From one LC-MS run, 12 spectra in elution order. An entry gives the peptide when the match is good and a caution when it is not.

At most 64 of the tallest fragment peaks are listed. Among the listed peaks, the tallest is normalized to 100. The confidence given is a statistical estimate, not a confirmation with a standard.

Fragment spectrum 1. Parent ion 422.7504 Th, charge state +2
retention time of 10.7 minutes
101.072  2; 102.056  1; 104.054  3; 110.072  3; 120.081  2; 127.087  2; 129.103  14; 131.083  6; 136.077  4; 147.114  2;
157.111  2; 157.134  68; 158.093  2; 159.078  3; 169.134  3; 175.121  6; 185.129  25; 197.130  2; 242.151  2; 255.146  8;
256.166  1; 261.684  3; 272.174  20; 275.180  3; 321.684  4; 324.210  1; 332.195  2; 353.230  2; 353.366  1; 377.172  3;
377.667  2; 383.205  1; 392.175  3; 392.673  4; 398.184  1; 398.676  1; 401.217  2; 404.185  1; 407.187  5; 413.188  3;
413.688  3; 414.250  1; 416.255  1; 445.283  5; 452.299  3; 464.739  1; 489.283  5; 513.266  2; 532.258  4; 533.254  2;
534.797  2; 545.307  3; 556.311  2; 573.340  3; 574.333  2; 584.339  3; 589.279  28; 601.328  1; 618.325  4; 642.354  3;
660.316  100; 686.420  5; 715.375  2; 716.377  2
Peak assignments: 147.114 = y1, 332.195 = y3, 445.283 = y4, 573.340 = y5, 686.420 = y6, 159.078 = b2, 129.103 = y1-H2O, 556.311 = y5-NH3, 131.083 = a2, 101.072 = immonium Q
Proposed peptides: {"SALQLGQK": "high"}
Elemental formula: C36H65N11O12
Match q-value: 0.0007
Organism: Acididesulfobacillus acetoxydans
Probable second peptide in the scan: AIAGMEPR [z=2] - 175.121 = y1, 185.129 = b2, 256.166 = b3, 272.174 = y2, 401.217 = y3, 532.258 = y4, 589.279 = y5, 660.316 = y6

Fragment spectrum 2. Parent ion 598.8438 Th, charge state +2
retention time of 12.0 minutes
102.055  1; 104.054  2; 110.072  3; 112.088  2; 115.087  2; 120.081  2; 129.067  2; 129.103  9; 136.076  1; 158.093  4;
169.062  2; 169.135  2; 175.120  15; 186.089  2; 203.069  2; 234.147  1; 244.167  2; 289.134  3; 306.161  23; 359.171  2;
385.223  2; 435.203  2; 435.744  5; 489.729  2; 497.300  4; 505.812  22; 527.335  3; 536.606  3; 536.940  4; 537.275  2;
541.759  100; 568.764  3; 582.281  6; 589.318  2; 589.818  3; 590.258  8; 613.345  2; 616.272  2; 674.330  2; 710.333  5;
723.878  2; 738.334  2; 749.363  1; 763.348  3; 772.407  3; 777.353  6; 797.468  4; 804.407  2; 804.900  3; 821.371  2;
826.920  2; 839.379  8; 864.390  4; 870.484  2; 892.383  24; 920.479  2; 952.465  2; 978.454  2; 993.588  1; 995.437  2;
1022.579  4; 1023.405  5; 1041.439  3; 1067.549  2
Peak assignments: 175.120 = y1, 505.812 = y9++, 1022.579 = b10, 158.093 = y1-NH3, 613.345 = y5-NH3, 797.468 = y7-NH3, 993.588 = y9-NH3, 497.300 = y9-NH3++, 169.062 = b2-H2O, 102.055 = immonium E, 112.088 = immonium R-NH3
Proposed peptides: {"GEPVAIGRLER": "low"}
Probable second peptide in the scan: DSREQFEMR [z=2] - 306.161 = y2, 435.203 = y3, 616.272 = b5, 710.333 = y5, 892.383 = b7

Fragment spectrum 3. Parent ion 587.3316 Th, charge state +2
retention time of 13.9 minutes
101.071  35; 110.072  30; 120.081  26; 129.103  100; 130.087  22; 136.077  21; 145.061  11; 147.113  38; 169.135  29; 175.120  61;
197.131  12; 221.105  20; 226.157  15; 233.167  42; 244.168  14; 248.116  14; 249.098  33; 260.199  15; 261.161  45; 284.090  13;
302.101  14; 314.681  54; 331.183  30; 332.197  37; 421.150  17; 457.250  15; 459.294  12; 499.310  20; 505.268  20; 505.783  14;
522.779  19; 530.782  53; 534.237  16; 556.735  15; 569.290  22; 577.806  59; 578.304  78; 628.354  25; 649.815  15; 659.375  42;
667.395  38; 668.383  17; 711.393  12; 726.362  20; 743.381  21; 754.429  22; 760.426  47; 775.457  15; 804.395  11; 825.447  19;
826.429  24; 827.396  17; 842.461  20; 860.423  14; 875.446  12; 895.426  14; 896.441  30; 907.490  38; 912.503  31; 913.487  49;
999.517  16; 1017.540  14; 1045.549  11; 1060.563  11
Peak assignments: 175.120 = y1, 499.310 = y4, 628.354 = y5, 314.681 = y5++, 743.381 = y6, 913.487 = y8, 457.250 = y8++, 1060.563 = y9, 530.782 = y9++, 261.161 = b2, 332.197 = b3, 726.362 = y6-NH3, 233.167 = a2, 120.081 = immonium F
Proposed peptides: {"IFAVDEAPRR": "high"}
Elemental formula: C52H84N16O15
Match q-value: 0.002
Organism: Acididesulfobacillus acetoxydans
Probable second peptide in the scan: EGDLTAGEIAAK [z=2] - 147.113 = y1, 302.101 = b3, 659.375 = y7, 760.426 = y8, 1045.549 = y11

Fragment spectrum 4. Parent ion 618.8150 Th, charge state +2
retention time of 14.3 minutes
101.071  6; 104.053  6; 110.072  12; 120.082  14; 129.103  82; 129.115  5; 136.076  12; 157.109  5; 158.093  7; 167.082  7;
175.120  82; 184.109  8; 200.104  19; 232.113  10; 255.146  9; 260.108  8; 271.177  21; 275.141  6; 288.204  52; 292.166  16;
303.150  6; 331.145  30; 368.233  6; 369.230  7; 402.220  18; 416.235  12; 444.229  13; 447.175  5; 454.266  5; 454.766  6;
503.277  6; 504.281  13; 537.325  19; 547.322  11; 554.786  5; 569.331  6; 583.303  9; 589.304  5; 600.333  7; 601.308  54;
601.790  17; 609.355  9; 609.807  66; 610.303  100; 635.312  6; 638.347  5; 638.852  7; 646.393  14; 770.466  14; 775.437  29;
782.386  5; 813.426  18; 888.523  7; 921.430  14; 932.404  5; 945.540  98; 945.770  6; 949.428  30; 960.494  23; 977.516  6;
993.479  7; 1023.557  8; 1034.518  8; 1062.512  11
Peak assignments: 175.120 = y1, 288.204 = y2, 977.516 = y8, 554.786 = y9++, 260.108 = b2, 949.428 = b8, 1062.512 = b9, 157.109 = y1-H2O, 158.093 = y1-NH3, 271.177 = y2-NH3, 813.426 = y7-NH3, 960.494 = y8-NH3, 447.175 = b4-NH3, 932.404 = b8-NH3, 101.071 = a1, 232.113 = a2, 921.430 = a8, 1034.518 = a9, 609.807 = precursor-H2O++, 610.303 = precursor-NH3++, 104.053 = immonium M, 120.082 = immonium F, 129.115 = immonium R
Proposed peptides: {"QMFGAEREIR": "high"}
Elemental formula: C52H85N17O16S
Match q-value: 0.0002
Organism: Acididesulfobacillus acetoxydans
Probable second peptide in the scan: YKGIEVVTATR [z=2] - 292.166 = b2, 547.322 = y5, 646.393 = y6, 775.437 = y7, 888.523 = y8, 945.540 = y9

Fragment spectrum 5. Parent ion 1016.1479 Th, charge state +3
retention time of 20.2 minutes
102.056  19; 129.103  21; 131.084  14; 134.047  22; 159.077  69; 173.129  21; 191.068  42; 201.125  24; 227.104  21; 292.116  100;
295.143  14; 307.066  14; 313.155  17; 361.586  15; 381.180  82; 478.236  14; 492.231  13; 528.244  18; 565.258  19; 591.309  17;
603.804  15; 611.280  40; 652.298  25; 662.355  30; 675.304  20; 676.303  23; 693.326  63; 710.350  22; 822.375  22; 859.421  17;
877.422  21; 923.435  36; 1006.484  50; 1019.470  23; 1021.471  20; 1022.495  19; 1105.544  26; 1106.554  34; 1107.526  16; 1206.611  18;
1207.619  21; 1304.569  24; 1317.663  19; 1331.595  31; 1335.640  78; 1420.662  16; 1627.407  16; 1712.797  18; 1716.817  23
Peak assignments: 134.047 = y1, 191.068 = y2, 292.116 = y3, 492.231 = y5, 1019.470 = y10, 1331.595 = y13, 591.309 = b5, 662.355 = b6, 1006.484 = b9, 1105.544 = b10, 1206.611 = b11, 603.804 = b11++, 1335.640 = b12, 859.421 = b8-H2O, 381.180 = EPGP internal, 528.244 = PSSQQ internal, 102.056 = immonium E, 1106.554 = b10 13C, 1207.619 = b11 13C
Proposed peptides: {"AIKDYASQEVTEPGPEPSQPSSQQTVTGD": "high"}
Elemental formula: C128H200N34O52
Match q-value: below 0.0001
Organism: Acididesulfobacillus acetoxydans

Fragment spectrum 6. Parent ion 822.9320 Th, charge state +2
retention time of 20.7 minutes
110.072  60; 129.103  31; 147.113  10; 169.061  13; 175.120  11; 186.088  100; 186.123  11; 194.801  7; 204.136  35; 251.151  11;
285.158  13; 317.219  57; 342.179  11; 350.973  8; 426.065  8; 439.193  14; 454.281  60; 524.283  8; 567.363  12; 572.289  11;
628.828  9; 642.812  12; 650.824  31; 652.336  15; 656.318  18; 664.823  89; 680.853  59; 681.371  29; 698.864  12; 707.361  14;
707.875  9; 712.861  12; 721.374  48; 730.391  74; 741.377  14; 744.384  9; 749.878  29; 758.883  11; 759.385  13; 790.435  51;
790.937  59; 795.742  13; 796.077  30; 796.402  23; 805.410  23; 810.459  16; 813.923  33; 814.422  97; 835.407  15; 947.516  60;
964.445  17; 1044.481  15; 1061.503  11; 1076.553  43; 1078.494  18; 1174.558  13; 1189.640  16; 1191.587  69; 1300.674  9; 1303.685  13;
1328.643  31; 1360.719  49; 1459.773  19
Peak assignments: 147.113 = y1, 204.136 = y2, 317.219 = y3, 1174.558 = b11, 1328.643 = b13, 129.103 = y1-H2O, 186.123 = y2-H2O, 813.923 = precursor-H2O++, 814.422 = precursor-NH3++
Proposed peptides: {"MGPLASIMEMIPGIGK": "high"}
Elemental formula: C72H125N17O20S3
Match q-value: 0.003
Organism: Acididesulfobacillus acetoxydans

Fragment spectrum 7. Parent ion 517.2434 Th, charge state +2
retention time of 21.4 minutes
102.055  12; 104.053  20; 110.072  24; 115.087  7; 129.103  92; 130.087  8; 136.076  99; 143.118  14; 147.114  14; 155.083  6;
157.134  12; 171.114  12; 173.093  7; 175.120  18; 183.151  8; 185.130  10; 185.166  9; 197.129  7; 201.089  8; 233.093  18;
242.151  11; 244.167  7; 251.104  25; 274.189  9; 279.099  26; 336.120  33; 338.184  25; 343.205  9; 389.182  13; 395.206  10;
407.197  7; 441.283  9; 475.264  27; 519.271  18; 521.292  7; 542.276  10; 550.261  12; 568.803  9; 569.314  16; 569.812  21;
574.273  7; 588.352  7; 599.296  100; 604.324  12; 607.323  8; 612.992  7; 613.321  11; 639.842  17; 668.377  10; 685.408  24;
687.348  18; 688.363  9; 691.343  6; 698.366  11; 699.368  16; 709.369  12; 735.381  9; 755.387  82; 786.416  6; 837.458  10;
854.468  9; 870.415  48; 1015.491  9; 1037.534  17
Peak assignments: 175.120 = y1, 338.184 = y2, 395.206 = y3, 542.276 = y4, 599.296 = y5, 698.366 = y6, 755.387 = y7, 870.415 = y8, 279.099 = b2, 336.120 = b3, 251.104 = a2, 136.076 = immonium Y
Proposed peptides: {"YDGVGFGYR": "very high"}
Elemental formula: C48H64N12O14
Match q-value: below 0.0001
Organism: Acididesulfobacillus acetoxydans

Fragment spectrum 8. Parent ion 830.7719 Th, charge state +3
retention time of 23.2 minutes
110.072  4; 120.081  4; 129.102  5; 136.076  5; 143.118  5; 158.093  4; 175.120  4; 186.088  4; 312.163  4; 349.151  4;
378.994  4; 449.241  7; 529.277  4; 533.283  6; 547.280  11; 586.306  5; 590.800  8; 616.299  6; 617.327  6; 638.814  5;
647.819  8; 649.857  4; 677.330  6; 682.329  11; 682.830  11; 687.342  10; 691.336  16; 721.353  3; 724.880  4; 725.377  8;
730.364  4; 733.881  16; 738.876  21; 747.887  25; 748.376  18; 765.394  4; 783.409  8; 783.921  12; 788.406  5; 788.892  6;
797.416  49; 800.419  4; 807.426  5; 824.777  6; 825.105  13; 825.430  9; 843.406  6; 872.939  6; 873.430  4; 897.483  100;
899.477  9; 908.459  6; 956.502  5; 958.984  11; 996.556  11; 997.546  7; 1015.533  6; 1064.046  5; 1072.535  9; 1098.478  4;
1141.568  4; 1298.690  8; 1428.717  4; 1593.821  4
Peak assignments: 175.120 = y1, 529.277 = y4, 616.299 = y5, 687.342 = y6, 800.419 = y7, 897.483 = y8, 449.241 = y8++, 996.556 = y9, 586.306 = b4, 843.406 = b6, 956.502 = b7, 547.280 = b8++, 590.800 = b9++, 647.819 = b10++, 691.336 = b11++, 747.887 = b12++, 1593.821 = b13, 797.416 = b13++, 158.093 = y1-NH3, 783.409 = y7-NH3, 638.814 = b10-H2O++, 682.329 = b11-H2O++, 682.830 = b11-NH3++, 738.876 = b12-H2O++, 788.406 = b13-H2O++, 788.892 = b13-NH3++, 824.777 = precursor-H2O+++, 825.105 = precursor-NH3+++, 110.072 = immonium H
Proposed peptides: {"RKWDQELHSNSLVPIASPQER": "very high"}
Elemental formula: C108H172N34O34
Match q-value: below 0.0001
Organism: Acididesulfobacillus acetoxydans

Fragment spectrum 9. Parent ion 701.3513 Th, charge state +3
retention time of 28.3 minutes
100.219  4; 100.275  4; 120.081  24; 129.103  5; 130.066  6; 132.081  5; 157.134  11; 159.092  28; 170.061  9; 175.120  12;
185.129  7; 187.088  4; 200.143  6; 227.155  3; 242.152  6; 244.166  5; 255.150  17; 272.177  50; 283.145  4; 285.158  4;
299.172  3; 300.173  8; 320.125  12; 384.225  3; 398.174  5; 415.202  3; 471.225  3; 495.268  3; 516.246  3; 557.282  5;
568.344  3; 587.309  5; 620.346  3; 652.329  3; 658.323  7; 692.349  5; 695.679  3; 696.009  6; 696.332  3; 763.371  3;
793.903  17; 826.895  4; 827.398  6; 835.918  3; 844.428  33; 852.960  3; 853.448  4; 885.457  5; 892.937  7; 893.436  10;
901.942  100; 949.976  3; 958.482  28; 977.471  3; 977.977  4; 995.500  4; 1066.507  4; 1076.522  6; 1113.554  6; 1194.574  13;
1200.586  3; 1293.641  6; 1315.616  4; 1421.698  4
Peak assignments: 175.120 = y1, 1076.522 = y8, 652.329 = y10++, 793.903 = y12++, 844.428 = y13++, 901.942 = y14++, 958.482 = y15++, 300.173 = b2, 415.202 = b3, 516.246 = b4, 692.349 = y11-NH3++, 835.918 = y13-NH3++, 892.937 = y14-H2O++, 893.436 = y14-NH3++, 949.976 = y15-NH3++, 272.177 = a2, 695.679 = precursor-NH3+++, 159.092 = immonium W, 696.009 = precursor-NH3+++ 13C
Proposed peptides: {"WIDTWPARPTEEWMKR": "high"}
Elemental formula: C97H140N26O25S
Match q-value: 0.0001
Organism: Acididesulfobacillus acetoxydans
Probable second peptide in the scan: LAGGVAVIQVGAATETEMKEK [z=3] - 185.129 = b2, 242.152 = b3, 299.172 = b4, 1066.507 = y9, 1194.574 = y11, 1293.641 = y12, 1421.698 = y13

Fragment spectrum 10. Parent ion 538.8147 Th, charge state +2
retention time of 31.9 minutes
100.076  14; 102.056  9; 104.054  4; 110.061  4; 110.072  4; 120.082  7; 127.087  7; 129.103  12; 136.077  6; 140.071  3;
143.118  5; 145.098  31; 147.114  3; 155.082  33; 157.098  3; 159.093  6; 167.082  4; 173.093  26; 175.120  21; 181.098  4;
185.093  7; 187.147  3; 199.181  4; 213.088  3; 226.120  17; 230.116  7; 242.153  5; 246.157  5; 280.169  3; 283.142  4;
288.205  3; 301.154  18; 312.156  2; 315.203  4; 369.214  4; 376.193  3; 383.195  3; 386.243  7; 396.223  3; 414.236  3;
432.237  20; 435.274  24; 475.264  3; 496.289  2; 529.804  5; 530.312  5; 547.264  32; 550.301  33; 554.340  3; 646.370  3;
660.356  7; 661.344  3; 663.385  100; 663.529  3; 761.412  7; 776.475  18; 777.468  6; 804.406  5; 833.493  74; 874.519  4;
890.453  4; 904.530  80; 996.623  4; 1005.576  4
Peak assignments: 175.120 = y1, 288.205 = y2, 435.274 = y3, 550.301 = y4, 663.385 = y5, 776.475 = y6, 833.493 = y7, 904.530 = y8, 1005.576 = y9, 173.093 = b2, 301.154 = b4, 414.236 = b5, 155.082 = b2-H2O, 226.120 = b3-H2O, 283.142 = b4-H2O, 396.223 = b5-H2O, 145.098 = a2, 386.243 = a5, 529.804 = precursor-H2O++, 230.116 = TAG internal, 242.153 = AGI internal, 120.082 = immonium F
Proposed peptides: {"ATAGIIDFIR": "very high"}
Elemental formula: C49H81N13O14
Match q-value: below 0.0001
Organism: Acididesulfobacillus acetoxydans

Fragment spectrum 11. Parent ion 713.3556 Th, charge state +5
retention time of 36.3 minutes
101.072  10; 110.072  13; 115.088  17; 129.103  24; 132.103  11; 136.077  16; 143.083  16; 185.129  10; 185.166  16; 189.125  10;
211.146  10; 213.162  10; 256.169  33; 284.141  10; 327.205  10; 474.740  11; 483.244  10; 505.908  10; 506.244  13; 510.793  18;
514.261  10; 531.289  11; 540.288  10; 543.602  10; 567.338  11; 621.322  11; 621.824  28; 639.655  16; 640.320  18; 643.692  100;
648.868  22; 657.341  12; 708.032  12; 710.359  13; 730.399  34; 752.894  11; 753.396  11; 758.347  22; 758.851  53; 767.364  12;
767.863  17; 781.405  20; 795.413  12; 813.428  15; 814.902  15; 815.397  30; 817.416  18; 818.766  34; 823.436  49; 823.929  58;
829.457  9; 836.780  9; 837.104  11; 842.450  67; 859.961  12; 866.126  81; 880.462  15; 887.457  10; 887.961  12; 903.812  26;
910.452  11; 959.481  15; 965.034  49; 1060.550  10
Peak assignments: 132.103 = y1, 189.125 = y2, 752.894 = y14++, 817.416 = y15++, 910.452 = y16++, 639.655 = y17+++, 753.396 = y20+++, 767.364 = b14++, 758.851 = b14-NH3++, 814.902 = b15-H2O++, 815.397 = b15-NH3++, 101.072 = a1, 110.072 = immonium H, 136.077 = immonium Y, 767.863 = b14++ 13C
Proposed peptides: {"QTAAYGHFGRTDLDLPWEMTDKAEALKEQAGL": "high"}
Elemental formula: C157H240N42O51S
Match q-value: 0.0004
Organism: Acididesulfobacillus acetoxydans

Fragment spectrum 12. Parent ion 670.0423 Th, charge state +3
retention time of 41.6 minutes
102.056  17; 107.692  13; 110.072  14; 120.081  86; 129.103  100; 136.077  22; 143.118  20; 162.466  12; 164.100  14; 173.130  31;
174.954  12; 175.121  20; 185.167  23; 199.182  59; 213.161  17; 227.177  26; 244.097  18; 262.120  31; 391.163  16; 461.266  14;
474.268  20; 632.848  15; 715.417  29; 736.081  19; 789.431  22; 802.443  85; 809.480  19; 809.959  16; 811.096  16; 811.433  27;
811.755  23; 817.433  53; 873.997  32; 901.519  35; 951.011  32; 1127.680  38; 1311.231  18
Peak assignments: 175.121 = y1, 474.268 = y4, 715.417 = y7, 802.443 = y8, 901.519 = y9, 809.480 = y15++, 873.997 = y16++, 262.120 = b2, 391.163 = b3, 102.056 = immonium E, 120.081 = immonium F
Proposed peptides: {"FNEFITNKLVSGALDALR": "high"}
Elemental formula: C91H146N24O27
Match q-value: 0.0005
Organism: Acididesulfobacillus acetoxydans

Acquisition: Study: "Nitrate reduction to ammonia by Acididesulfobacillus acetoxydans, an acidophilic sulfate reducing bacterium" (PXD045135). The sample under study is from Acididesulfobacillus acetoxydans. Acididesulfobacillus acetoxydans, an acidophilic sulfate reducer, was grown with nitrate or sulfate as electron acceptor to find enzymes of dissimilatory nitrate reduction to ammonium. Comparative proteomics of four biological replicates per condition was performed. Experimental condition: strain: DSM 29876; material: cells; medium: anoxic basal medium with glycerol and yeast extract; time: mid-exponential phase; treatment: nitrate as electron acceptor (20 mM nitrate). Proteolysis was carried out with trypsin. Instrument: Orbitrap Exploris 480 (fragmentation by HCD).